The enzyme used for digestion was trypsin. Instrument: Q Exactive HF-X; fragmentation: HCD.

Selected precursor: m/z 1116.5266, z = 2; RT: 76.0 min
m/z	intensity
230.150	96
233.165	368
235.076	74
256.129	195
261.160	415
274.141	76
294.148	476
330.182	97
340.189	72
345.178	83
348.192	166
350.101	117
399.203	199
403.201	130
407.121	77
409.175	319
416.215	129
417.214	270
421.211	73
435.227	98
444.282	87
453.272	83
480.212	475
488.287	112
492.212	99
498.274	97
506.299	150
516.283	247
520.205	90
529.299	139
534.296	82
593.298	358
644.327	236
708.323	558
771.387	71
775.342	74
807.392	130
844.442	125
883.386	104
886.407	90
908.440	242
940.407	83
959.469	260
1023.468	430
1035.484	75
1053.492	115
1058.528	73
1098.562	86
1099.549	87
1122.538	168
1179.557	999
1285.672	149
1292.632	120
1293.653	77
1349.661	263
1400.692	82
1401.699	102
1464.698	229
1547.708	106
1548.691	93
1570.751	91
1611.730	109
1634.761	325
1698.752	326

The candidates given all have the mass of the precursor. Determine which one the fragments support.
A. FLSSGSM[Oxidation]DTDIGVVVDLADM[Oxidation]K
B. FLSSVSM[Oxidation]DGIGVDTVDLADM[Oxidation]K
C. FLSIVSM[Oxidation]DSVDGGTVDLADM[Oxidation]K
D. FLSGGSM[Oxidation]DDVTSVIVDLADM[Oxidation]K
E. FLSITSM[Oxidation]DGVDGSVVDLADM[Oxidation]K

Chosen: B (FLSSVSM[Oxidation]DGIGVDTVDLADM[Oxidation]K).

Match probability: 0.99
Peak labels: 230.150 y2-CH4SO, 233.165 a2, 235.076 int. SM[Oxidation], 256.129 int. SSV-H2O, 261.160 b2, 274.141 int. SSV, 294.148 y2, 330.182 b3-H2O, 345.178 y3-CH4SO, 348.192 b3, 350.101 int. SM[Oxidation]D, 407.121 int. SM[Oxidation]DG, 409.175 y3, 416.215 y4-CH4SO, 417.214 b4-H2O, 435.227 b4, 480.212 y4, 506.299 a5, 516.283 b5-H2O, 529.299 y5-CH4SO, 534.296 b5, 593.298 y5, 644.327 y6-CH4SO, 708.323 y6, 807.392 y7, 844.442 y8-CH4SO, 883.386 b8, 908.440 y8, 940.407 b9, 959.469 y9-CH4SO, 1023.468 y9, 1035.484 b10-H2O, 1053.492 b10, 1122.538 y10, 1179.557 y11, 1285.672 y13-CH4SO, 1292.632 y12, 1349.661 y13, 1400.692 y14-CH4SO, 1401.699 y14-CH4SO isotope, 1464.698 y14, 1611.730 y15, 1634.761 y16-CH4SO, 1698.752 y16